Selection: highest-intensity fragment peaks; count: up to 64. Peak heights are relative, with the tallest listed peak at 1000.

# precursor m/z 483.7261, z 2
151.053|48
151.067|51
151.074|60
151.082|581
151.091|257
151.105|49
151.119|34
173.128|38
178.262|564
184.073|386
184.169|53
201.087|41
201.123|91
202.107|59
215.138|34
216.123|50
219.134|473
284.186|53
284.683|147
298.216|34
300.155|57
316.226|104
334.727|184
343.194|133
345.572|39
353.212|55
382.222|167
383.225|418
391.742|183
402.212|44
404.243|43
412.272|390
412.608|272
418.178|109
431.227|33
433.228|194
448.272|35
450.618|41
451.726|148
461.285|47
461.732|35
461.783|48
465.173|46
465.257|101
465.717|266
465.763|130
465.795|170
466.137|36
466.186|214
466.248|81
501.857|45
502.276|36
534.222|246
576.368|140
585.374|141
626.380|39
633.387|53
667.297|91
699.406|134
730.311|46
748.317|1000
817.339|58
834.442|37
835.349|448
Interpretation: AEVSM[+15.9949]DVSL, 0.99
PTMs: oxidation on M5
Formula: C39H67N9O17S
Intensity explained: 31%
Cleavages seen: 5 of 8
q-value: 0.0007
Stretches of unproven order: A1-E2, S4-M5, D6-V7
Annotation: y2 = 219.134 | y4 = 433.228 | y6 = 667.297 | b2 = 201.087 | b3 = 300.155 | b5 = 534.222 | b7 = 748.317 | b8 = 835.349 | y2-H2O = 201.123 | b7-H2O = 730.311 | b8-H2O = 817.339 | parent-CH4SO++ = 451.726

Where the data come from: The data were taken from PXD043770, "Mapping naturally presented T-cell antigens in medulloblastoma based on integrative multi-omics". The sample material stems from Homo sapiens. Sample conditions: material: brain tumor tissue; clinical group: medulloblastoma; extract: HLA class I immunoprecipitation (W6/32). Which protease was used? None; the peptides were measured undigested. Mass spectrometer: Orbitrap Fusion Lumos. Fragmentation method: CID.